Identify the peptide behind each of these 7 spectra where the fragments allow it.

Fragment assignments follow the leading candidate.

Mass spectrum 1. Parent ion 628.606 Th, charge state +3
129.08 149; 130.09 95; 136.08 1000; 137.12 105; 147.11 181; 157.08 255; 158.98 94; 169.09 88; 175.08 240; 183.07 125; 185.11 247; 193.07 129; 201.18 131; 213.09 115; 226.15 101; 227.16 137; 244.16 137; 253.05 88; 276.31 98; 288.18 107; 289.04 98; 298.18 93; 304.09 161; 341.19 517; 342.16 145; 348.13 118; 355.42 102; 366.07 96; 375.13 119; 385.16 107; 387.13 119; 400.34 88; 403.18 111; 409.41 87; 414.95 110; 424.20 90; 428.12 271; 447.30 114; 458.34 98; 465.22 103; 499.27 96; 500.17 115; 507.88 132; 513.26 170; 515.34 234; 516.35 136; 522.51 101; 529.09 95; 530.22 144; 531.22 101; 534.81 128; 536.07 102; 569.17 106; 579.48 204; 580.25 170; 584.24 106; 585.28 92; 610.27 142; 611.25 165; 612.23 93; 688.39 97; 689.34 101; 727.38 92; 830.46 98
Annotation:
- 147.11: y1
- 244.16: y2
- 341.19: y3
- 515.34: y5
- 727.38: y7
- 185.11: b2
- 387.13: b4
- 500.17: b5
- 129.08: y1-H2O
- 226.15: y2-H2O
- 227.16: y2-NH3
- 530.22: b10-H3PO4++
- 157.08: a2
- 447.30: b8++ or y9-H3PO4++
Proposed peptide: SPSDLS[Phospho]PES[Phospho]PVLSSPPK
Posterior probability: 0.85

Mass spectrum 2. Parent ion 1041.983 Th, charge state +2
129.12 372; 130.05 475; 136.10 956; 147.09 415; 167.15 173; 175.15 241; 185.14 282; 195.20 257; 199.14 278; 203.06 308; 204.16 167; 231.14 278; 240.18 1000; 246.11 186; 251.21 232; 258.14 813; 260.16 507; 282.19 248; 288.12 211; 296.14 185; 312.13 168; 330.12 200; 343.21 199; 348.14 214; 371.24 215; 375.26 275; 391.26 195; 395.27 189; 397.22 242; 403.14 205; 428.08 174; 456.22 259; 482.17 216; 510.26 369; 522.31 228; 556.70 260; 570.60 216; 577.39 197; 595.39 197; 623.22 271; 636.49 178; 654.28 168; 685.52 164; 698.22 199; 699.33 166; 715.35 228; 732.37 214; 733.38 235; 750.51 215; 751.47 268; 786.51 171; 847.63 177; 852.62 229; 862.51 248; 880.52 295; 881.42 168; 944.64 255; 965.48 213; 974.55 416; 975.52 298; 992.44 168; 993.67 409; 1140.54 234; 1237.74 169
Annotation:
- 147.09: y1
- 260.16: y2
- 375.26: y3
- 577.39: y5
- 751.47: y7
- 258.14: b3
- 371.24: b4
- 880.52: b9
- 129.12: y1-H2O
- 733.38: y7-H2O
- 992.44: y10-H3PO4
- 240.18: b3-H2O
- 862.51: b9-H2O
- 343.21: a4
- 456.22: a5
- 715.35: a8
- 852.62: a9
- 881.42: b9 isotope
Proposed peptide: GSIILDSGHLS[Phospho]TASSSDDLK
Posterior probability: 0.35
Other candidates: GSIILDSGHLST[Phospho]ASSSDDLK 0.25; GSIILDSGHLSTASS[Phospho]SDDLK 0.20; GSIILDSGHLSTAS[Phospho]SSDDLK 0.10
The doubt is over which residue is modified.

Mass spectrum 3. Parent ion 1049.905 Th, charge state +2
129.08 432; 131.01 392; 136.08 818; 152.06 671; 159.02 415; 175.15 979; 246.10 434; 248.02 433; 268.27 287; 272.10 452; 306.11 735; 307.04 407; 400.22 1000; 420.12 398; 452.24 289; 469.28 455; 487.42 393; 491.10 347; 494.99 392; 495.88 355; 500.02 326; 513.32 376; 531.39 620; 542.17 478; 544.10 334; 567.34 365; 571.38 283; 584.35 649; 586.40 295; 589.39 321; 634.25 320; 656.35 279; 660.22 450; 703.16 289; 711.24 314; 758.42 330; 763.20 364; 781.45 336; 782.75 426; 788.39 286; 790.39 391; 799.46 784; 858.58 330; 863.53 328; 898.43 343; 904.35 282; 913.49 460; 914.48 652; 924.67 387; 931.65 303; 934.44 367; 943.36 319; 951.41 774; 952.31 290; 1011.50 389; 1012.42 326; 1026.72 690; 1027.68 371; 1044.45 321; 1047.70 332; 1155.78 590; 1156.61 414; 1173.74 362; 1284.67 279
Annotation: no ion series assigned
Proposed peptide: no reliable match

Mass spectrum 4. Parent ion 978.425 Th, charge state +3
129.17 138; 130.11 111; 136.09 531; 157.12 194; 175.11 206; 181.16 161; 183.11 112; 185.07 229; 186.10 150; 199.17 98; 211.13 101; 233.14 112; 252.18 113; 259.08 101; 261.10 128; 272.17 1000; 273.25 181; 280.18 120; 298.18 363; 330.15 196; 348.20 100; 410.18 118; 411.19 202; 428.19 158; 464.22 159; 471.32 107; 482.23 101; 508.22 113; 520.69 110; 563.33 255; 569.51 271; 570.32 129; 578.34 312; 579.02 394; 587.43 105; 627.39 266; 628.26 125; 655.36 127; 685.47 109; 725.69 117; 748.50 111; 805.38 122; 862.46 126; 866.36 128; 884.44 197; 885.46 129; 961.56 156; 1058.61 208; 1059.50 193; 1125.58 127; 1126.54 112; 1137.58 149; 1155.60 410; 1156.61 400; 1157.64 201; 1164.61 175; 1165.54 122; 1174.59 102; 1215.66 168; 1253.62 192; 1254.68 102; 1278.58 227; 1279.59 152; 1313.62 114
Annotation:
- 175.11: y1
- 272.17: y2
- 655.36: y5
- 1059.50: y8
- 579.02: y9++
- 1253.62: y10
- 627.39: y10++
- 185.07: b2
- 298.18: b3
- 411.19: b4
- 805.38: b15++
- 428.19: y4-H3PO4
- 508.22: y4-H2O
- 961.56: y8-H3PO4
- 1058.61: y9-H3PO4
- 578.34: y10-H3PO4++
- 280.18: b3-H2O
- 862.46: b9-H3PO4
- 1313.62: b13-H3PO4
- 157.12: a2 or y1-H2O
- 1155.60: y10-H3PO4 or b22-H3PO4++
- 136.09: Imm-Y
- 1254.68: y10 isotope
Proposed peptide: SPLLSAS[Phospho]HSGNVT[Phospho]PTAPPYLQESS[Phospho]PR
Posterior probability: 0.40
Other candidates: SPLLSASHS[Phospho]GNVT[Phospho]PTAPPYLQESS[Phospho]PR 0.30; SPLLS[Phospho]ASHSGNVT[Phospho]PTAPPYLQESS[Phospho]PR 0.05
The doubt is over which residue is modified.

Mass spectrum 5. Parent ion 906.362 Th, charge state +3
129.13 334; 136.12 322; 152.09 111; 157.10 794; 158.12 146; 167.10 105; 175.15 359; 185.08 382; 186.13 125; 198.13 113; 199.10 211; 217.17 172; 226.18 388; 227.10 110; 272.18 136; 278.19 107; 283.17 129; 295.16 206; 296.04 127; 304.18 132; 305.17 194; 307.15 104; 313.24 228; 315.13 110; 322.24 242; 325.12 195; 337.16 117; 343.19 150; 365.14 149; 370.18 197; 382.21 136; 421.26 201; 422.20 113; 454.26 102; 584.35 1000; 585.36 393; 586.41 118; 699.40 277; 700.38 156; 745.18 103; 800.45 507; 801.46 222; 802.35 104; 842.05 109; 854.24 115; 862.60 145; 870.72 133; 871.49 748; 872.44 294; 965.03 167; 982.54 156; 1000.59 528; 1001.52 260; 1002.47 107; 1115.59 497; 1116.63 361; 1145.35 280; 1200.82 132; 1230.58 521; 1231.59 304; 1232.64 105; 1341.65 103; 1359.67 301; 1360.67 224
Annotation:
- 175.15: y1
- 322.24: y2
- 421.26: y3
- 584.35: y4
- 699.40: y5
- 800.45: y6
- 871.49: y7
- 1000.59: y8
- 1115.59: y9
- 1230.58: y10
- 1359.67: y11
- 185.08: b2
- 313.24: b3
- 370.18: b4
- 304.18: y2-H2O
- 305.17: y2-NH3
- 982.54: y8-H2O
- 1341.65: y11-H2O
- 167.10: b2-H2O
- 295.16: b3-H2O
- 157.10: a2
- 136.12: Imm-Y
- 585.36: y4 isotope
- 700.38: y5 isotope
- 801.46: y6 isotope
- 872.44: y7 isotope
- 1001.52: y8 isotope
- 1116.63: y9 isotope
- 1231.59: y10 isotope
- 1360.67: y11 isotope
Proposed peptide: SPQGSSES[Phospho]TSSDKEDDEATDYVFR
Posterior probability: 0.25
Other candidates: SPQGSSEST[Phospho]SSDKEDDEATDYVFR 0.20; SPQGSSESTS[Phospho]SDKEDDEATDYVFR 0.20; SPQGSSESTSS[Phospho]DKEDDEATDYVFR 0.15
The doubt is over which residue is modified.

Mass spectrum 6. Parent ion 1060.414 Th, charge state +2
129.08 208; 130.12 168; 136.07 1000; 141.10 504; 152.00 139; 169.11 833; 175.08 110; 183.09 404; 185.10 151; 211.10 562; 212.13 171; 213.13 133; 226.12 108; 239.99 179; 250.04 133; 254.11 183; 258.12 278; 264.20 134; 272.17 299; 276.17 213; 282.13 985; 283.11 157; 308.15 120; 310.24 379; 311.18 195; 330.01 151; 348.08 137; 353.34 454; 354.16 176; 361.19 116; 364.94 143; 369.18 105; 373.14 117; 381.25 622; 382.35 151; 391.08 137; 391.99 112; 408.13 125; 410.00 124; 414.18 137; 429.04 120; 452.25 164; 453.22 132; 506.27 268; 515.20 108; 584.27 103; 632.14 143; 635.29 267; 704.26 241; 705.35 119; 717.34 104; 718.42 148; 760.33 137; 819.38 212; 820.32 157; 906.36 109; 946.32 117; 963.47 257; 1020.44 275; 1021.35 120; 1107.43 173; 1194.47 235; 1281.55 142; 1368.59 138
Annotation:
- 276.17: y2
- 391.08: y3
- 506.27: y4
- 635.29: y5
- 169.11: b2
- 282.13: b3
- 381.25: b4
- 452.25: b5
- 129.08: y1-H2O
- 258.12: y2-H2O
- 373.14: y3-H2O
- 704.26: y6-H3PO4
- 819.38: y7-H3PO4
- 906.36: y8-H3PO4
- 963.47: y9-H3PO4
- 1020.44: y10-H3PO4
- 1107.43: y11-H3PO4
- 1194.47: y12-H3PO4
- 1281.55: y13-H3PO4
- 1368.59: y14-H3PO4
- 264.20: b3-H2O
- 141.10: a2
- 254.11: a3
- 353.34: a4
- 382.35: b4 isotope
- 705.35: y6-H3PO4 isotope
- 1021.35: y10-H3PO4 isotope
Proposed peptide: APLVASDSSSSGGSDS[Phospho]EDDEK
Posterior probability: 0.75
Other candidates: APLVASDSSSSGGS[Phospho]DSEDDEK 0.20
The doubt is over which residue is modified.

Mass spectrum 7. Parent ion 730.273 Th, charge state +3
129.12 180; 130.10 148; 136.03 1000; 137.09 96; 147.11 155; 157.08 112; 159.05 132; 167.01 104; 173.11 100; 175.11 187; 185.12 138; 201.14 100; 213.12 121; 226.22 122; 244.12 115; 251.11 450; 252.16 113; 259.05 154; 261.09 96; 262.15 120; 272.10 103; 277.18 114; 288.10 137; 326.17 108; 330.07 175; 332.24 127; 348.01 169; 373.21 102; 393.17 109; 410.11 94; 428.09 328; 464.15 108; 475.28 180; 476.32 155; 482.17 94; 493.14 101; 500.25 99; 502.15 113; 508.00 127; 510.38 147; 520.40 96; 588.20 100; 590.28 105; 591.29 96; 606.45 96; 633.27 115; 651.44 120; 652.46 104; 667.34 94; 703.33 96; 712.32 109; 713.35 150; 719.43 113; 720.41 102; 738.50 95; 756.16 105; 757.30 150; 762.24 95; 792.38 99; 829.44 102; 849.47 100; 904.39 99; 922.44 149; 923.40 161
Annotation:
- 147.11: y1
- 262.15: y2
- 520.40: y4
- 651.44: y5
- 738.50: y6
- 922.44: y8
- 510.38: y9++
- 393.17: b3
- 464.15: b4
- 129.12: y1-H2O
- 244.12: y2-H2O
- 373.21: y3-H2O
- 904.39: y8-H2O
- 792.38: b8-H3PO4
- 251.11: a2
- 261.09: b2-H2O or y4++
- 502.15: b9++ or y4-H2O
- 136.03: Imm-Y
Proposed peptide: DYNAS[Phospho]ASTIS[Phospho]PPSSMEEDK
Posterior probability: 0.30
Other candidates: DYNASAS[Phospho]TIS[Phospho]PPSSMEEDK 0.30; DYNASAST[Phospho]IS[Phospho]PPSSMEEDK 0.15; DYNAS[Phospho]AST[Phospho]ISPPSSMEEDK 0.05
The doubt is over which residue is modified.

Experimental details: Sample: Mus musculus. These spectra were measured on Orbitrap Fusion Lumos. The fragment scans are low resolution (about ±0.5 m/z).